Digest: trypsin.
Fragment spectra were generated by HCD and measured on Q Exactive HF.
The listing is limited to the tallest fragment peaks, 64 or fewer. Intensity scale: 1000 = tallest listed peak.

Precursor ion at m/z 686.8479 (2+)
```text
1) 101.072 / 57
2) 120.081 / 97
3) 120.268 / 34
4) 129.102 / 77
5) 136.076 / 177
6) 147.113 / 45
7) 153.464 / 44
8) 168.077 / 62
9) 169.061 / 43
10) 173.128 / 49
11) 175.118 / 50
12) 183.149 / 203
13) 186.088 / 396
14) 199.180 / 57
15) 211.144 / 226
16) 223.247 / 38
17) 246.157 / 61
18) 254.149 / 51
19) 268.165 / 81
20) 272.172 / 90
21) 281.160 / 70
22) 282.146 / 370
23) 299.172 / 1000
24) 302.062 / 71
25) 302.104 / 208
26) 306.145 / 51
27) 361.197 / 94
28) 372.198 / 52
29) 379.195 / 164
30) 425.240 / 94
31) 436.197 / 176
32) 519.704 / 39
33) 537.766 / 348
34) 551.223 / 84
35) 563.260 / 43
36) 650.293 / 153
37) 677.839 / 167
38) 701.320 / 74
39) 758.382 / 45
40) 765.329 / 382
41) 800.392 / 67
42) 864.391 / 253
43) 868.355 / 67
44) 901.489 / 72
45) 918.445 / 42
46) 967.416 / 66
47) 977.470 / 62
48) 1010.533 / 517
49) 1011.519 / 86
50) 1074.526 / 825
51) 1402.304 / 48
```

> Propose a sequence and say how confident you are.
QGLPLVDVDGM(ox)GR
Posterior probability: 99%

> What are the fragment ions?
b3: 299.172
y10: 1074.526
y10-64: 1010.533
b2: 186.088
b3-17: 282.146
y10^2+: 537.766
y8: 864.391
internal LP: 211.144
internal LP-28: 183.149
y4: 436.197
prec-18^2+: 677.839
b4-17: 379.195
y6: 650.293
internal PLVD: 425.240
y5: 551.223
internal GLP: 268.165
y7-64: 701.320
b3-18: 281.160
y8-64: 800.392
b2-18: 168.077
y9: 977.470
a1: 101.072
y4-64: 372.198
y1: 175.118
b2-17: 169.061

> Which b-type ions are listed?
b2 and b3.

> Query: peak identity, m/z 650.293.
The peak at m/z 650.293 is y6: the last 6 residues (VDGMGR), charge 1+.